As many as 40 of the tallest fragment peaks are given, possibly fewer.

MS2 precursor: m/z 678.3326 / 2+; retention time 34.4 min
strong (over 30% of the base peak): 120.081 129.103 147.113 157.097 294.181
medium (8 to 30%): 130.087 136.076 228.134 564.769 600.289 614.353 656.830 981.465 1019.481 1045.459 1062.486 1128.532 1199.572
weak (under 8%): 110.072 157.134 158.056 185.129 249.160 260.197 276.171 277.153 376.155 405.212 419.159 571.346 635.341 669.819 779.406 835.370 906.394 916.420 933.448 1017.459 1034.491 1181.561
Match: (carb)-IAFSDRAEEFK (firm, 99%)
Modified residues: carbamylation on the N-terminus; Matched intensity: 80%; Backbone bonds with an ion: 7 of 10; Species: Homo sapiens; Neutral mass: 1354.651 Da
Assigned peaks: 129.103 [a1] | 120.081 [imm. F] | 157.097 [b1] | 147.113 [y1] | 294.181 [y2] | 130.087 [y1-NH3] | 228.134 [b2] | 1199.572 [y10] | 1062.486 [b9] | 981.465 [y8] | 1128.532 [y9] | 600.289 [y10 2+] | 1045.459 [b9-NH3] | 564.769 [y9 2+] | 277.153 [y2-NH3] | 405.212 [y3-H2O] | 779.406 [y6] | 933.448 [b8] | 276.171 [y2-H2O] | 1034.491 [a9] | 669.819 [p-NH3 2+] | 1181.561 [y10-H2O] | 916.420 [b8-NH3]

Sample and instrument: Organism: Homo sapiens. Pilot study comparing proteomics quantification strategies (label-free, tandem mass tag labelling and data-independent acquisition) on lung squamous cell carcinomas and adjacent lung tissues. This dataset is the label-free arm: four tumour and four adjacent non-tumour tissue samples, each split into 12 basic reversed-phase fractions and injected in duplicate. Sample conditions: material: lung tissue; clinical group: lung squamous cell carcinoma tumor; method: label-free LC-MS/MS, Q Exactive, basic reversed-phase fractionation; fraction: bRPLC fraction 08. Tandem mass spectra were obtained by HCD.